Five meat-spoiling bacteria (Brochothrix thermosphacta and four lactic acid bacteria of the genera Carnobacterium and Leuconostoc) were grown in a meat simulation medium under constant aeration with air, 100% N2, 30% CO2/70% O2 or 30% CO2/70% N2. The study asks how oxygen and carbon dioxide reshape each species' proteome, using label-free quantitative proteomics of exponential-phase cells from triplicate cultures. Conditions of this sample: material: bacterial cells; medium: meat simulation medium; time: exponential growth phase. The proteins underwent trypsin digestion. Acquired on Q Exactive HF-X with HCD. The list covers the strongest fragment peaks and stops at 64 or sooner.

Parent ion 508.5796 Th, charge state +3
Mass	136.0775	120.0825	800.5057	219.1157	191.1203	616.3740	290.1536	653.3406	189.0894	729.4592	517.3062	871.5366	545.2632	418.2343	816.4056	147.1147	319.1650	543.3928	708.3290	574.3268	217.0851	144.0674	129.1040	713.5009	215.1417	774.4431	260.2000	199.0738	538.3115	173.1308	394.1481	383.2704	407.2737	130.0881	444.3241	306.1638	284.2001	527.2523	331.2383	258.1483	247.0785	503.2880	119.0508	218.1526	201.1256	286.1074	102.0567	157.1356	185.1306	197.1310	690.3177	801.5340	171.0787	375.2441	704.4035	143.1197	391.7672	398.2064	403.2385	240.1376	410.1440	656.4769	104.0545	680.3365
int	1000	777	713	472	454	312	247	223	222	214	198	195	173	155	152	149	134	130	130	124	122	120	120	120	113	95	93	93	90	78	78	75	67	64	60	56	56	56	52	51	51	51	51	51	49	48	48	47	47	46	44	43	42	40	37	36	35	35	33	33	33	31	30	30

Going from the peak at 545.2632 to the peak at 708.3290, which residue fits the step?
The difference is 163.0658, which corresponds to tyrosine (Y), residue mass 163.0633.

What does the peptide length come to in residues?
12 residues in total.

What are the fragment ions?
136.0775 immonium Y | 120.0825 immonium F | 653.3406 y5 | 545.2632 b5 | 816.4056 y6 | 147.1147 y1 | 708.3290 b6 | 129.1040 y1-18 | 260.2000 y2 | 538.3115 y4 | 394.1481 int(DMF) | 407.2737 y3 | 130.0881 y1-17 | 527.2523 b5-18 | 258.1483 b2 | 102.0567 immonium E | 690.3177 b6-18 | 398.2064 b4-18 | 240.1376 b2-18 | 410.1440 int(YDM) | 104.0545 immonium M | 680.3365 a6

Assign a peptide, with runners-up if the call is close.
KEASEYYDMFLK
Confidence: 0.99